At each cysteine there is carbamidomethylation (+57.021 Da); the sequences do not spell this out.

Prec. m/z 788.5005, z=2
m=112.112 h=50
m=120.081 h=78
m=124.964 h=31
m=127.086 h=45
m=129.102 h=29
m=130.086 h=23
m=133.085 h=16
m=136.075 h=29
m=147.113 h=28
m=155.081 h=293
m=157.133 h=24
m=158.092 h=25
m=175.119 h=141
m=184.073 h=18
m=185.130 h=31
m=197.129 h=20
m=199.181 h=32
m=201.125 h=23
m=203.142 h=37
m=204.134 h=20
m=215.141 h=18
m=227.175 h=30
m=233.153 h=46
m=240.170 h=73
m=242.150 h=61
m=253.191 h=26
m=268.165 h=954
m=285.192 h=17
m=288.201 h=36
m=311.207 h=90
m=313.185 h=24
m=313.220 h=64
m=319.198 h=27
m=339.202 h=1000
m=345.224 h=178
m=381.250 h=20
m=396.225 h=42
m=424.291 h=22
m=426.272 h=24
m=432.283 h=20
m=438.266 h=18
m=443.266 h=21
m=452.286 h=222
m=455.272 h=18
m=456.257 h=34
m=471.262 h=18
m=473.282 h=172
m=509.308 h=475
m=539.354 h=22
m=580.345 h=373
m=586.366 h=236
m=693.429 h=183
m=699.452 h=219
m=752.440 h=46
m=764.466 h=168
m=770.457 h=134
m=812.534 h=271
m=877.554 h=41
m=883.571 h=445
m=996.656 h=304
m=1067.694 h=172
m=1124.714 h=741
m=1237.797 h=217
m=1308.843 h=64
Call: [Delta:H(2)C(2)]-AGLALGALALLLQGLR (90%)
Mods: an acetaldehyde adduct on the N-terminus; Theoretical neutral mass: 1574.9872 Da; Explained intensity: 89%; Bonds covered: 14 of 15; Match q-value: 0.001; Protein: Sigma non-opioid intracellular receptor 1 (SIGMAR1, A0A674GIJ4); Neutral mass: 1574.986 Da; Residues the ladder does not order: A1-G2
Interpreted peaks: 127.086 = a(2), 155.081 = b(2), 157.133 = LA-CO internal, 158.092 = y(1)-NH3, 175.119 = y(1), 185.130 = LA internal, 199.181 = LL-CO internal, 227.175 = LL internal, 240.170 = a(3), 242.150 = LQ internal, 268.165 = b(3), 288.201 = y(2), 311.207 = a(4), 313.185 = ALGA internal, 339.202 = b(4), 345.224 = y(3), 424.291 = a(5), 452.286 = b(5), 455.272 = y(4)-H2O, 456.257 = y(4)-NH3, 473.282 = y(4), 509.308 = b(6), 580.345 = b(7), 586.366 = y(5), 693.429 = b(8), 699.452 = y(6), 764.466 = b(9), 812.534 = y(7), 877.554 = b(10), 883.571 = y(8), 996.656 = y(9), 1067.694 = y(10), 1124.714 = y(11), 1237.797 = y(12), 1308.843 = y(13)

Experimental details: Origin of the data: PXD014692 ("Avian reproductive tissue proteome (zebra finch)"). The sample derives from Taeniopygia guttata. Sample details: run type: fraction series; extract: RIPA buffer protein extract, SDS-PAGE in-gel tryptic digest. Digest: trypsin. Which instrument and fragmentation? Q Exactive and HCD.